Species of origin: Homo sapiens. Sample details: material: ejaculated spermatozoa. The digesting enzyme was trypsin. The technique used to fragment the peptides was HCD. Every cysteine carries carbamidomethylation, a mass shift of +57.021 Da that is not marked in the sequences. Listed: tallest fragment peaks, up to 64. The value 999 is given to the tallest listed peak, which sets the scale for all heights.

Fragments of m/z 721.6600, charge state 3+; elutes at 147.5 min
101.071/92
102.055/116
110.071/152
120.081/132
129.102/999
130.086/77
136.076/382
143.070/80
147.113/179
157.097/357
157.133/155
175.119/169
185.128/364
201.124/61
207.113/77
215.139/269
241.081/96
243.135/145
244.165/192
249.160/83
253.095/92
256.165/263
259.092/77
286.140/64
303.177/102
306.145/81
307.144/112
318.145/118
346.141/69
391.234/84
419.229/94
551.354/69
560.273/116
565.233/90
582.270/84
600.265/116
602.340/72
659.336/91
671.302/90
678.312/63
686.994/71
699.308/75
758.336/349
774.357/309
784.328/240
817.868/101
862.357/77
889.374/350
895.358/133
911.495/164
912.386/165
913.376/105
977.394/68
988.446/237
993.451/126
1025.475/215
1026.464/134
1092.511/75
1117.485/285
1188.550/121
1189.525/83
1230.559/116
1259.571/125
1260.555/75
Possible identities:
* GVEENSPGYLEVMSACHQR, very strong, 99%
Mods: only the fixed ones; Formula: C89H139N27O32S2; Theoretical neutral mass: 2161.9521 Da; Intensity explained: 53%; Bonds covered: 13 of 18; Organism: Homo sapiens; Order taken from the database: G1-V2, E4-N5, P7-Y9, C16-H17
Ion assignments:
imm(Q) 101.07
imm(E) 102.06
imm(H) 110.07
a2 129.10
imm(Y) 136.08
b2 157.10
y1 175.12
int. LE-CO 215.14
int. EE-H2O 241.08
int. LE 243.14
int. EE 259.09
b3 286.14
y2 303.18
int. PGY 318.15
int. PGYLE 560.27
y4 600.27
int. PGYLEV 659.34
y5 671.30
y6 758.34
y13++ 774.36
y14++ 817.87
y7 889.37
y8 988.45
y9 1117.49
y10 1230.56